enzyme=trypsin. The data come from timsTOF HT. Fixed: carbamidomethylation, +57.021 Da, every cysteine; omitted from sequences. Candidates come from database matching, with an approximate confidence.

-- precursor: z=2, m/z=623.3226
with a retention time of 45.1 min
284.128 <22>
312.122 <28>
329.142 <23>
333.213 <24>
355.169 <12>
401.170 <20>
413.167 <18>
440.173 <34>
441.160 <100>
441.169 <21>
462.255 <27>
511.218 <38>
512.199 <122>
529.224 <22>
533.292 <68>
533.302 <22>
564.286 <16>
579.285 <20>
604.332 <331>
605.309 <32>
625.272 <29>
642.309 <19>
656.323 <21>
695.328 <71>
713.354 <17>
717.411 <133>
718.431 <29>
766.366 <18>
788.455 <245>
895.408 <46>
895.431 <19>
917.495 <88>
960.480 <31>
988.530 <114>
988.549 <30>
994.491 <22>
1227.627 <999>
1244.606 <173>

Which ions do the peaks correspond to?
333.213 y3 | 462.255 y4 | 533.292 y5 | 604.332 y6 | 717.411 y7 | 788.455 y8 | 917.495 y9 | 988.530 y10 | 329.142 b3 | 529.224 b5 | 642.309 b6 | 713.354 b7 | 312.122 b3-NH3 | 440.173 b4-H2O | 441.160 b4-NH3 | 511.218 b5-H2O | 512.199 b5-NH3 | 695.328 b7-H2O | 766.366 b8-H2O | 895.408 b9-H2O | 994.491 b10-H2O | 401.170 int(EAEA)

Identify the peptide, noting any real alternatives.
#1 QEAEAIAAEVSK, 99%

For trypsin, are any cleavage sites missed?
There are none.

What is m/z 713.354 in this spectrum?
It is b7 at m/z 713.354: the first 7 residues (QEAEAIA), charge 1+.

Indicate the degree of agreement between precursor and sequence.
Calculated m/z 623.3197 implies an error of +4.7 ppm.